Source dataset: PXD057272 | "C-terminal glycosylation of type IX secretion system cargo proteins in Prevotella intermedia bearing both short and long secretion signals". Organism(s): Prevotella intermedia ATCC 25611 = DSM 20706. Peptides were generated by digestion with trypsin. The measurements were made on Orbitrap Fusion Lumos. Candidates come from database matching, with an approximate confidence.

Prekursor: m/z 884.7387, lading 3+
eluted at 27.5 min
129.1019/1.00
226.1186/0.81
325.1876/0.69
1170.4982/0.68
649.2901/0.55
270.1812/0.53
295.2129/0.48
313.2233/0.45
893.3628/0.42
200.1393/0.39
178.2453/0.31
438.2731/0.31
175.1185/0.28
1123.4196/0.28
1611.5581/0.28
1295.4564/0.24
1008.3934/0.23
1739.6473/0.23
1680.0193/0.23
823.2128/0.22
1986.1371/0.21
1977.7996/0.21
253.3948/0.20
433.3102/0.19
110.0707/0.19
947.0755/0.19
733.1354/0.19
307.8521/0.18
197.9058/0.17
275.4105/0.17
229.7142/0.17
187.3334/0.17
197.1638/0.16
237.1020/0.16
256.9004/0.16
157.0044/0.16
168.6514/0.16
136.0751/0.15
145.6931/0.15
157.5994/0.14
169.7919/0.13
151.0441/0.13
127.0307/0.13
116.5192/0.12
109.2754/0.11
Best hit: AKLPQVIYKDNSGDDDEDSGNSER
ID confidence: fairly high
Chemical formula: C108H170N32O46 | Error: -0.2 ppm | Intensity explained: 45% | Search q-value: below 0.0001 | Neutral mass: 2651.194 Da
Peaks accounted for:
136.0751 → imm. Y
175.1185 → y1
200.1393 → b2
295.2129 → b3-H2O
313.2233 → b3
325.1876 → internal PQV
438.2731 → internal LPQV
649.2901 → y6
893.3628 → y8
1008.3934 → y9
1123.4196 → y10
1170.4982 → y21^2
1295.4564 → y12
1611.5581 → y15
1739.6473 → y16